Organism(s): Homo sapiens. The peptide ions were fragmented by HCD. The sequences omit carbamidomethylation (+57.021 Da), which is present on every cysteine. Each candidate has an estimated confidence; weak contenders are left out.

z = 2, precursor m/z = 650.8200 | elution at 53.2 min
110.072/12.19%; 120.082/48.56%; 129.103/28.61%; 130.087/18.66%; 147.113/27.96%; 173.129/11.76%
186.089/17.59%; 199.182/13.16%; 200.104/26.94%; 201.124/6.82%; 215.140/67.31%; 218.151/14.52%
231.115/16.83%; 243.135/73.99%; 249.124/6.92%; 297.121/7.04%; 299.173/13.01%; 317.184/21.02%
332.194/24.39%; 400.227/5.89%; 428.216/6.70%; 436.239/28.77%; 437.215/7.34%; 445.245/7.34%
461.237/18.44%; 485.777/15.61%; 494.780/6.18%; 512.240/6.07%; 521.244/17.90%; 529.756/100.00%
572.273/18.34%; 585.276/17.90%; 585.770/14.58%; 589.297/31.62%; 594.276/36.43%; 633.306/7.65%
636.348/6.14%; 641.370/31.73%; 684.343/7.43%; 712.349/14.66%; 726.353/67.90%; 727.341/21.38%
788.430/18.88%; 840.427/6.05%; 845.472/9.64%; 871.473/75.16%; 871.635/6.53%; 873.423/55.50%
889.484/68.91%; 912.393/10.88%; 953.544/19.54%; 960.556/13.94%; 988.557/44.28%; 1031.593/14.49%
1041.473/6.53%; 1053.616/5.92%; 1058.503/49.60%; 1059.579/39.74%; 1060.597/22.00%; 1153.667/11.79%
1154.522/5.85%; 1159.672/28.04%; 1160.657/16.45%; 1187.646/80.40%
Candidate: LEGQFHQENAK
Confidence: 99%
Competing matches: none
Modifications: none
Formula: C56H85N17O19
Theoretical neutral mass: 1299.6208 Da
Error: +3.6 ppm
Bonds covered: 9 of 10
Taxon: Homo sapiens
Ion assignments: y1 +K at 147.11, y2 +A at 218.15, y3 +N at 332.19, y4 +E at 461.24, y5 +Q at 589.30, y6 +H at 726.35, y7 +F at 873.42, y7++ at 437.22, y9 +GQ at 1058.50, y9++ at 529.76, y10++ +E at 594.28, b2 +LE at 243.14, b4 +GQ at 428.22, b6 +FH at 712.35, b10 at 1154.52, y1-H2O at 129.10, y1-NH3 at 130.09, y2-NH3 at 201.12, y5-NH3 at 572.27, y9-NH3 at 1041.47, y9-NH3++ at 521.24, y10-H2O++ at 585.28, y10-NH3++ at 585.77, a2 at 215.14, internal GQ at 186.09, H immonium at 110.07, F immonium at 120.08